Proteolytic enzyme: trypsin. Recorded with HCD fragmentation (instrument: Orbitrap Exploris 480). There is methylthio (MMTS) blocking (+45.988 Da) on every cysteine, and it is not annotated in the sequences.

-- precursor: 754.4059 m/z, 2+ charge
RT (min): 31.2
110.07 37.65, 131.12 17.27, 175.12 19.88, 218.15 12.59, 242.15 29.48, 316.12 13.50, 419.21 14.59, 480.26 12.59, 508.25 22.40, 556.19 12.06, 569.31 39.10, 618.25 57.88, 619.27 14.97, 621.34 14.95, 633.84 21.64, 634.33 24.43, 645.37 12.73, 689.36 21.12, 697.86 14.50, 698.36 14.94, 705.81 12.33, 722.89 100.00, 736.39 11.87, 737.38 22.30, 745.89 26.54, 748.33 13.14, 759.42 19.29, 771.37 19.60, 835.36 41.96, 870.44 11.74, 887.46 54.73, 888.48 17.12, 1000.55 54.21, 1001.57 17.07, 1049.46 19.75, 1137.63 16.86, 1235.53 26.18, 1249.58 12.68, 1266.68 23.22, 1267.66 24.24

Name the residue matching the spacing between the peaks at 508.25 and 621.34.
They sit 113.09 apart, and that matches leucine or isoleucine (L/I) (residue mass 113.08).

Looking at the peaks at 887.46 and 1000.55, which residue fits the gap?
Spacing 113.09 -> leucine or isoleucine (L/I), residue mass 113.08.

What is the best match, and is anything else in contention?
  IQEHLQNTGLAQR (confidence 99%)

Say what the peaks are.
{"Imm-H": 110.07, "y1+": 175.12, "b2+": 242.15, "a4+": 480.26, "b4+": 508.25, "y10++": 569.31, "b5+": 621.34, "y11++": 633.84, "y11++ M+1": 634.33, "y6+": 645.37, "y12-NH3++": 689.36, "y12++": 697.86, "precursor-NH3++": 745.89, "y7+": 759.42, "y8-NH3+": 870.44, "y8+": 887.46, "y9+": 1000.55, "y10+": 1137.63, "y11+": 1266.68}

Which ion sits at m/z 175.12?
The peak at m/z 175.12 is y1+: the last residue (R), charge 1+.

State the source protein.
Huntingtin (Htt, P51111), residues 2009 to 2021.

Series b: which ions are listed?
b2, b4 and b5.